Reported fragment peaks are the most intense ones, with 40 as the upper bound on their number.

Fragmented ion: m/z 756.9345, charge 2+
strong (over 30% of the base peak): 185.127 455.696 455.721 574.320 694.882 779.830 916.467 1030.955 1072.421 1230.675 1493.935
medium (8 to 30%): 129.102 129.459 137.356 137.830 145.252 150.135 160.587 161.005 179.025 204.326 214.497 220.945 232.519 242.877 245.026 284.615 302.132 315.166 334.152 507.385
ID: ALVSLINEVLDQAK
Confidence: 0.60
Not ruled out: none
Annotation: 129.102 = y1-H2O; 185.127 = b2; 574.320 = y5; 916.467 = y8

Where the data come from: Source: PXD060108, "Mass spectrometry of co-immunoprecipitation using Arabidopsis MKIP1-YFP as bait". Taxonomy: Arabidopsis thaliana. Sample conditions: strain: Col-0; extract: anti-YFP co-immunoprecipitate. The digest was prepared with trypsin. Instrument used: Q Exactive. The peak lists were processed by MaxQuant, which moves fragments of known charge to their 1+ m/z.